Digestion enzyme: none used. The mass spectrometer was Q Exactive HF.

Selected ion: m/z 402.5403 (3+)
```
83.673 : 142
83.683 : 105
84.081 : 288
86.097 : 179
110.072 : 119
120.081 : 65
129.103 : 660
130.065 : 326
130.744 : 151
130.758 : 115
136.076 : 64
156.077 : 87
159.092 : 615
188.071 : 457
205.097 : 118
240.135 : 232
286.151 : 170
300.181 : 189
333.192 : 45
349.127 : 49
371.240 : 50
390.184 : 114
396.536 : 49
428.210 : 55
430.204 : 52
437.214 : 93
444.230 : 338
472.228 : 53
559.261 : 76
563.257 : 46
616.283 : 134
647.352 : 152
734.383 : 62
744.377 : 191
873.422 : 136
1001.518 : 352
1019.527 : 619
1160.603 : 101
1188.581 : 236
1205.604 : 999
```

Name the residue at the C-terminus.
Tryptophan (W)

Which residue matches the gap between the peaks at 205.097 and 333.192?
The interval measures 128.095 and matches lysine (K), residue mass 128.095.

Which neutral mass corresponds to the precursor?
Neutral mass = 3 × (m/z − 1.00728) = 1204.599 Da.

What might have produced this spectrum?
REWSGKEKW
Probability: 99%

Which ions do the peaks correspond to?
84.081	K-NH3 immonium
159.092	W immonium
205.097	y(1)
286.151	b(2)
333.192	y(2)
396.536	parent-H2O+++
428.210	b(7)-H2O++
437.214	b(7)++
472.228	b(3)
559.261	b(4)
616.283	b(5)
647.352	y(5)
734.383	y(6)
744.377	b(6)
873.422	b(7)
1001.518	b(8)
1205.604	parent

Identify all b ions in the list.
b2, b3, b4, b5, b6, b7 and b8.

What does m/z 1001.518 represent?
The ion b(8) gives the peak at m/z 1001.518; it corresponds to the first 8 residues (REWSGKEK), charge 1+.

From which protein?
Pre-B-cell leukemia transcription factor-interacting protein 1 (PBXIP1, Q96AQ6), residues 470 to 478.

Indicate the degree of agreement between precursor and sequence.
m/z (calc) = 402.5402; error = +0.1 ppm.